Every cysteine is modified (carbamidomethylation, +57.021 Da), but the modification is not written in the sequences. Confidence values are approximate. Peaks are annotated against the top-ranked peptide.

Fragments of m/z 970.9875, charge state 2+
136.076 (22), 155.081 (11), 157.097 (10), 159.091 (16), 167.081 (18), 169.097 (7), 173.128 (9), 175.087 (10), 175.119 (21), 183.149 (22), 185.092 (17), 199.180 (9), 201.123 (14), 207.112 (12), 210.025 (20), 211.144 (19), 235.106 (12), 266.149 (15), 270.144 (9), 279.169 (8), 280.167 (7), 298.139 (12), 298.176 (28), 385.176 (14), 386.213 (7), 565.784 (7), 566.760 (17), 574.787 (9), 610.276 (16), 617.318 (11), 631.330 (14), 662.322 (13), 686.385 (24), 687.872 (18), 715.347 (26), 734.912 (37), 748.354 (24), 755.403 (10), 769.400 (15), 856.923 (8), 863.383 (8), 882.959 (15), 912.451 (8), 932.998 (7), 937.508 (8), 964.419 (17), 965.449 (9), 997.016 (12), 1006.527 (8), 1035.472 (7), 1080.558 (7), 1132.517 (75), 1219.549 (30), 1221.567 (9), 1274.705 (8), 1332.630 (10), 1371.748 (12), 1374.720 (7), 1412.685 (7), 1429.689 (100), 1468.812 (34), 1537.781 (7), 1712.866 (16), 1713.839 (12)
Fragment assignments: y1+ +R at 175.119, y5+ at 617.318, y6+ +M at 748.354, y7+ +N[Deamidated] at 863.383, y8+ +T at 964.419, y9+ +A at 1035.472, y10+ +P at 1132.517, y10++ at 566.760, y11+ +S at 1219.549, y11++ at 610.276, y12+ +L at 1332.630, y13+ +P at 1429.689, y13++ at 715.347, y16+ +PSV at 1712.866, y16++ at 856.923, y13-NH3+ at 1412.685, y17-H2O++ at 912.451, a2+ at 201.123, a3+ at 298.176, internal PS-CO at 157.097, internal PS-H2O at 167.081, internal PA at 169.097, internal PL-CO at 183.149, internal PS at 185.092, internal PL at 211.144, internal PAT at 270.144
Proposed peptide: VEPSVPLSPATN[Deamidated]MSAHFR
P(correct): 90%
Competing matches: n/a
Calculated mass: 1939.9462 Da
Precursor mass error: +7.3 ppm
Protein: Basement membrane-specific heparan sulfate proteoglycan core protein (HSPG2, P98160)
Position in protein: 4057-4074
Organism: Homo sapiens

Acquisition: Organism: Homo sapiens. Experimental condition: material: lung tissue; clinical group: adjacent non-malignant lung tissue; method: nanoLC-MS/MS, Q Exactive Plus, data-dependent, label-free. These are HCD spectra.